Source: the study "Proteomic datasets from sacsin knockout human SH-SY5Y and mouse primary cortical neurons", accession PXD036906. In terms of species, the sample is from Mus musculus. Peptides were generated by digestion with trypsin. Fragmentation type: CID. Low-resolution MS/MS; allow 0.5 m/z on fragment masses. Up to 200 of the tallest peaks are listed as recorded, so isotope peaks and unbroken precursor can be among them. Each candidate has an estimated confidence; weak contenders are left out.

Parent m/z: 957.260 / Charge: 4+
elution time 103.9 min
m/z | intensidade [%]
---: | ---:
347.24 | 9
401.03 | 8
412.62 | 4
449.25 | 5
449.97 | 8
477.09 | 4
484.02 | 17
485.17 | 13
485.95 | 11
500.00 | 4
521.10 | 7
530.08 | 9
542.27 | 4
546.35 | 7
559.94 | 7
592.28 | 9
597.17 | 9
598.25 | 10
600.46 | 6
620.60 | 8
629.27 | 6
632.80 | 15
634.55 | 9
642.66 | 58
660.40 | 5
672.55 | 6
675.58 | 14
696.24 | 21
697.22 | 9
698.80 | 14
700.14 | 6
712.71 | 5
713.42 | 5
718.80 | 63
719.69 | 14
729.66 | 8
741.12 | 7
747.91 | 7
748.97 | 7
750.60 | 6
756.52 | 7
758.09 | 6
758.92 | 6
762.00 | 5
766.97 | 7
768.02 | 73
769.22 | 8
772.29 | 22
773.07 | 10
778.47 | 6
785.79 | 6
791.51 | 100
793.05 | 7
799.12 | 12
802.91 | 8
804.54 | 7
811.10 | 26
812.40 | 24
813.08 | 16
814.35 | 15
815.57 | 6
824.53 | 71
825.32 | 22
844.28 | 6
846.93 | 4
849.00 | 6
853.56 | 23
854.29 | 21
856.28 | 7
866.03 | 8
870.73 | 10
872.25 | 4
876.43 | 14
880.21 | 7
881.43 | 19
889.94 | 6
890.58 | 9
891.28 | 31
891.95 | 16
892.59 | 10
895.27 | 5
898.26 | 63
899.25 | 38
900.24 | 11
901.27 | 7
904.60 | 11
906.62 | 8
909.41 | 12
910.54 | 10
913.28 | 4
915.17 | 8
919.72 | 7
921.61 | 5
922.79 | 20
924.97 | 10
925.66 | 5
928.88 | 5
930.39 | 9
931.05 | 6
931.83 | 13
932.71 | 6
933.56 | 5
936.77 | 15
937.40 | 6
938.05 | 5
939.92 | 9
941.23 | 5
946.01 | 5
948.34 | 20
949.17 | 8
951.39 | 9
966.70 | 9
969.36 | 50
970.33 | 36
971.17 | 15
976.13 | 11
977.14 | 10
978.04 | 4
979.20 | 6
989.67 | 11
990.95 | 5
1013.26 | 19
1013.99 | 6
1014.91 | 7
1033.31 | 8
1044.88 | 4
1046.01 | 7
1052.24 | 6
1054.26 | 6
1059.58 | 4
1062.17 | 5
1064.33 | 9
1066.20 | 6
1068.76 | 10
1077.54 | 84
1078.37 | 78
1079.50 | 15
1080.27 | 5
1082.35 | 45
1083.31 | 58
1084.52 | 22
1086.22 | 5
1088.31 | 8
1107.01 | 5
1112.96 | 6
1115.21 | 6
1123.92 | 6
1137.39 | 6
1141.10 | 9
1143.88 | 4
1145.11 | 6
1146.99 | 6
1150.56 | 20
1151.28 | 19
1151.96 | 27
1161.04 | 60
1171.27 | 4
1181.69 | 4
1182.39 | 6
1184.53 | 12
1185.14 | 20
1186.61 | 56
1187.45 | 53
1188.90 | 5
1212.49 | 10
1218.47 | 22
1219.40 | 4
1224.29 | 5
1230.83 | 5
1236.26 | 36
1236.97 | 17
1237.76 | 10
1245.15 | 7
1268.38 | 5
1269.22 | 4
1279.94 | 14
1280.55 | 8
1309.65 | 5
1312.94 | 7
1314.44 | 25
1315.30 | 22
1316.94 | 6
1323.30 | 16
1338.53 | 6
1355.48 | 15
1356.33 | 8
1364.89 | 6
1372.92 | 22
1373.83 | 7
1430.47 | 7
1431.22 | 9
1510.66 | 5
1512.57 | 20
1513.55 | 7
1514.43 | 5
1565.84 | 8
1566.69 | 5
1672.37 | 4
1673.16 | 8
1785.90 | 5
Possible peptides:
1. (+229.16)-STQPGVVASQVLDLRDEEFAVSSVLASDVIHATR	99%
PTMs: a TMT 6/10/11-plex tag on the N-terminus; Calculated mass: 3825.0111 Da; Share of listed intensity explained: 21%; Bonds covered: 14 of 33; Species: Mus musculus; Precursor neutral mass: 3825.011 Da
Explained peaks: 484.02 y4 | 597.17 y5 | 696.24 y6 | 697.22 y6 isotope | 700.14 b5 | 891.28 b15++ | 898.26 y8 | 899.25 y8 isotope | 948.34 b16++ | 951.39 b8-H2O or y9-H2O | 969.36 y9 or b8 | 1077.54 b18++ | 1082.35 y10 | 1184.53 b10 | 1186.61 b20++ | 1236.26 b21++ | 1279.94 b22++ | 1323.30 b23++ | 1338.53 y13-NH3 | 1355.48 y13 | 1356.33 y13 isotope